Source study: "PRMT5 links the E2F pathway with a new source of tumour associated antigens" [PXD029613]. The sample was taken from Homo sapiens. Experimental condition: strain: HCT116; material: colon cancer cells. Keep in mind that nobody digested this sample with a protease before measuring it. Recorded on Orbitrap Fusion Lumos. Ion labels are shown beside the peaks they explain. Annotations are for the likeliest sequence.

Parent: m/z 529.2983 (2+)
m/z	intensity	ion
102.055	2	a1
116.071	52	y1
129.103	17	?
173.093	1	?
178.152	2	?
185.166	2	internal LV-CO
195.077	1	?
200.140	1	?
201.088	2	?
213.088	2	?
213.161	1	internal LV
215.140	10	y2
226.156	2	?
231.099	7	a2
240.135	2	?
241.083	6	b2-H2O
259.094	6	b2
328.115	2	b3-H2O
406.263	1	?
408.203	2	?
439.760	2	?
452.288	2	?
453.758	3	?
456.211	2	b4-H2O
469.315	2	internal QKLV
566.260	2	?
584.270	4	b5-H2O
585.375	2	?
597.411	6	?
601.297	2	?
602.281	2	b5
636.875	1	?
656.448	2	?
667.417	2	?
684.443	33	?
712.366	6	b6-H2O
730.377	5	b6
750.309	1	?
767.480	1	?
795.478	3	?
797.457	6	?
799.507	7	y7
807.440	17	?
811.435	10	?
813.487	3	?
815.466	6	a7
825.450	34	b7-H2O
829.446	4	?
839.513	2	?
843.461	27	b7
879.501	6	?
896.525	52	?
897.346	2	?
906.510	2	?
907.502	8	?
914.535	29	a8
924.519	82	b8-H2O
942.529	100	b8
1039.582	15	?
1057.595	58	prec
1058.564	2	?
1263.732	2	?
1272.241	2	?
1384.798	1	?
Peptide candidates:
  EESKQKLVP	99%
Mods: none; Mass error: +0.5 ppm; Species: Homo sapiens; Observed mass: 1056.582 Da; Residues whose order the peaks leave open: S3-Q5